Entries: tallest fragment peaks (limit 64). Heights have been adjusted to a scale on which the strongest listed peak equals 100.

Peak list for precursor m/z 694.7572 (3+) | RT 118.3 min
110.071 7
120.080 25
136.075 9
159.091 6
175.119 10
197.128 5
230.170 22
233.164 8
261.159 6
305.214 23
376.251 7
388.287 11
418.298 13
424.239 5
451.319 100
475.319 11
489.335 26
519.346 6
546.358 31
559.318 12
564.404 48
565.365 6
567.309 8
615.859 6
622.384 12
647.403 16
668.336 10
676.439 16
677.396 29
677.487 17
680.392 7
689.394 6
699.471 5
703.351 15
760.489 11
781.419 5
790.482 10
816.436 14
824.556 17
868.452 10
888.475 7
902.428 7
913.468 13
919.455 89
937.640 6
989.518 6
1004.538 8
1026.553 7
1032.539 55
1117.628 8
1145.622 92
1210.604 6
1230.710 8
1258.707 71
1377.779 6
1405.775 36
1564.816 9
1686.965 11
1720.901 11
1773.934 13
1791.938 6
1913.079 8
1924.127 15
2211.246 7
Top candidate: (tmtpro)-RDNNDLLLFILK(tmtpro)
Conf.: high
Competing matches: -
Modifications: a TMTpro tag on the N-terminus and a TMTpro tag on K12
Theoretical neutral mass: 2081.2494 Da
Error: +0.2 ppm
Cleavages seen: 7 of 11
Protein: DNA replication licensing factor MCM2 (Mcm2, P97310)
Neutral mass: 2081.250 Da
Residues the ladder does not order: R1-D5
Fragment matches:
451.319: y1+ +K(tmtpro)
564.404: y2+ +L
677.487: y3+ +I
824.556: y4+ +F
937.640: y5+ +L
919.455: b5+
1032.539: b6+ +L
1145.622: b7+ +L
1258.707: b8+ +L
1405.775: b9+ +F
559.318: b2-NH3+
902.428: b5-NH3+
1004.538: a6+
1117.628: a7+
1230.710: a8+
1377.779: a9+
233.164: internal-LF-CO
261.159: internal-LF
120.080: imm(F)
305.214: tag ion
Likely interfering peptide: (tmtpro)-TLQLLNDLSIGYSSVR, charge 3, m/z 695.06; its peaks: y1+ 175.119, b2+ 519.346, b3+ 647.403, y6+ 668.336, b4+ 760.489, y7+ 781.419, y8+ 868.452, y11+ 1210.604

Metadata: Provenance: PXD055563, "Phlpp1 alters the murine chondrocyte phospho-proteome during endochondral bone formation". The sample material stems from Mus musculus. The sample: material: chondrocytes; extract: total protein (unenriched); fraction: 05. The peptides result from digestion with trypsin. Which instrument? Orbitrap Fusion Lumos.